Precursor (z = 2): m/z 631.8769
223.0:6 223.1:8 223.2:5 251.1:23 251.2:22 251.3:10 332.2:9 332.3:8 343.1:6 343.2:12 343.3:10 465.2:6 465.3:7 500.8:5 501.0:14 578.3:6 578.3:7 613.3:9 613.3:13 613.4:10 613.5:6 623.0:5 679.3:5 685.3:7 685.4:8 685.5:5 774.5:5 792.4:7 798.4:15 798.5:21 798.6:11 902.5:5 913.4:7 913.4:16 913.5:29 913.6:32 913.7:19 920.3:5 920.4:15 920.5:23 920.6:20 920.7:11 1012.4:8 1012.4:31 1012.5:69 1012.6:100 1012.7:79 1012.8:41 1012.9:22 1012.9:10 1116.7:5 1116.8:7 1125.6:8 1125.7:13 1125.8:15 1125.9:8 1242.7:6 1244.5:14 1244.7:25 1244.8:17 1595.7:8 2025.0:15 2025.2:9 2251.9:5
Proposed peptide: HLVDLTIQPVK
Probability correct: 99%
Modifications: none
Chemical formula: C58H99N15O16
Precursor error: -0.1 ppm
Bond coverage: 9 of 10
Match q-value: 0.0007
Protein: Chaperone protein DnaK (dnaK, Q6MT06)
Precursor neutral mass: 1261.739 Da
Marked peaks: a2 (223.1), b2 (251.1), b3-18 (332.2), y3 (343.2), b4 (465.3), b5 (578.3), p-18^2 (623.0), b6 (679.3), y6 (685.4), b7-18 (774.5), b7 (792.4), y7 (798.5), b8-18 (902.5), y8 (913.6), b8 (920.5), y9 (1012.6), b10 (1116.8), y10 (1125.8)

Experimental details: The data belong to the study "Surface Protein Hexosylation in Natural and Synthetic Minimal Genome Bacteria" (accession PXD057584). The study's record names Mycoplasmoides genitalium G37 and Mycoplasma mycoides subsp. capri str. GM12. Recorded for this sample: strain: JCVI-Syn3A; material: membrane-enriched cell fraction; genotype: synthetic minimal genome; medium: SP4 medium with 3 mg/mL maltose; time: stationary phase; extract: trypsin/Lys-C digest, C18 cleanup. The digestion used trypsin. Run on LTQ Orbitrap Velos Pro. MS2 resolution: low (0.5 m/z tolerance).